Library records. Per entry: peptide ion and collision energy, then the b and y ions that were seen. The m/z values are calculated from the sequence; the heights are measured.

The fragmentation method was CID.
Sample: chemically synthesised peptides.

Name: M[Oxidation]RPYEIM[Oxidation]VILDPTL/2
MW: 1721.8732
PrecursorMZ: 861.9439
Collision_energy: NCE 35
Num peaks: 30
304.144 2 b2
330.202 53 y3
401.197 1 b3
445.229 27 y4
477.215 4 b7 2+
526.749 14 b8 2+
558.313 14 y5
564.260 2 b4
583.291 11 b9 2+
639.833 10 b10 2+
671.397 21 y6
693.302 5 b5
697.346 25 b11 2+
745.873 8 b12 2+
770.466 6 y7
788.426 3 y13 2+
796.397 24 b13 2+
806.387 18 b6
917.501 4 y8
953.422 8 b7
1030.585 3 y9
1052.490 36 b8
1159.628 1 y10
1165.574 46 b9
1278.658 52 b10
1322.691 1 y11
1393.685 100 b11
1419.744 3 y12
1490.738 1 b12
1575.845 1 y13

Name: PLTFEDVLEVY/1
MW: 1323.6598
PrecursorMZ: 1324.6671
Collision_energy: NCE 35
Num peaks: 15
410.192 1 y3
459.260 1 b4
523.276 1 y4
588.303 8 b5
622.345 1 y5
703.330 11 b6
737.372 1 y6
802.398 14 b7
866.414 1 y7
915.482 23 b8
1013.483 1 y8
1044.525 56 b9
1114.530 1 y9
1143.593 100 b10
1227.614 1 y10

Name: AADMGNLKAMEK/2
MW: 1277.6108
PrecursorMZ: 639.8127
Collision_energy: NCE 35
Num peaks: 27
258.108 26 b3
276.155 10 y2
360.210 5 y6 2+
389.149 5 b4
401.200 1 b8 2+
407.196 9 y3
417.231 2 y7 2+
445.742 10 y8 2+
446.170 10 b5
478.233 28 y4
502.239 19 b10 2+
511.262 100 y9 2+
560.213 11 b6
568.776 43 y10 2+
604.294 13 y11 2+
606.328 20 y5
673.297 12 b7
719.412 12 y6
801.392 3 b8
833.455 13 y7
872.429 15 b9
890.476 54 y8
1003.470 16 b10
1021.517 10 y9
1132.513 36 b11
1136.544 11 y10
1207.581 1 y11

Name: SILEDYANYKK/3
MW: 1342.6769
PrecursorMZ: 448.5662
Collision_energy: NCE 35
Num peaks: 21
138.108 1 y2 2+
147.113 1 y1
201.123 7 b2
275.208 1 y2
276.661 1 y4 2+
312.179 1 y5 2+
314.207 1 b3
393.711 1 y6 2+
438.271 1 y3
443.250 3 b4
515.746 6 y8 2+
552.314 6 y4
558.277 1 b5
572.288 100 y9 2+
623.351 1 y5
628.830 1 y10 2+
721.340 1 b6
786.414 1 y6
901.441 1 y7
1030.484 1 y8
1069.484 1 b9